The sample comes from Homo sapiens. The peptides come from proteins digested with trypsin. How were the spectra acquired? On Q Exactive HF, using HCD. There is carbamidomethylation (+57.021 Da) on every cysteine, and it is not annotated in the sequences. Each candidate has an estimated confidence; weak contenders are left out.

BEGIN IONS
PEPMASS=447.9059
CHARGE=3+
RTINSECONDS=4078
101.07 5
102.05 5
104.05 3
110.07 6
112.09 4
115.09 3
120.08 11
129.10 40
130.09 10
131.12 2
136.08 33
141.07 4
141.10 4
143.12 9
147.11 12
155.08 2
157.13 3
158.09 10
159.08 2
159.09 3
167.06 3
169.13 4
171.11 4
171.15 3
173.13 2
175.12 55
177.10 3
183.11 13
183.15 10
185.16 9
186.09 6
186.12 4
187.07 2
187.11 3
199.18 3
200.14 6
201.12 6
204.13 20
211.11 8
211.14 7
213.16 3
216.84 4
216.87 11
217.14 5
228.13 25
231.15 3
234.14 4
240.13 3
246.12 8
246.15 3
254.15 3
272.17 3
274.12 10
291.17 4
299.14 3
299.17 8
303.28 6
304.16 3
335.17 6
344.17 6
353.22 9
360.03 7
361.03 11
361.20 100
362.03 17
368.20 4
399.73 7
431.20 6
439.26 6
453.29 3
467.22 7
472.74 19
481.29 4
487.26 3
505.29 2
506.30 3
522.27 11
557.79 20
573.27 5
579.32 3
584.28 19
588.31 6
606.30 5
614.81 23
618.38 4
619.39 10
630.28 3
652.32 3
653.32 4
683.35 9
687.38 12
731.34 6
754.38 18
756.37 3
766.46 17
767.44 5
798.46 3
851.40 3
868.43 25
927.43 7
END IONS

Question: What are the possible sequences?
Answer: IPDLTDVNAIDR (prob. 95%)

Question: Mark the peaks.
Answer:
112.09  imm. R-NH3
158.09  y1-NH3
175.12  y1
183.15  a2
211.14  b2
299.17  int. NAI
439.26  b4
588.31  y5
606.30  y11-NH3 2+
614.81  y11 2+
687.38  y6
754.38  b7
851.40  b8-NH3
868.43  b8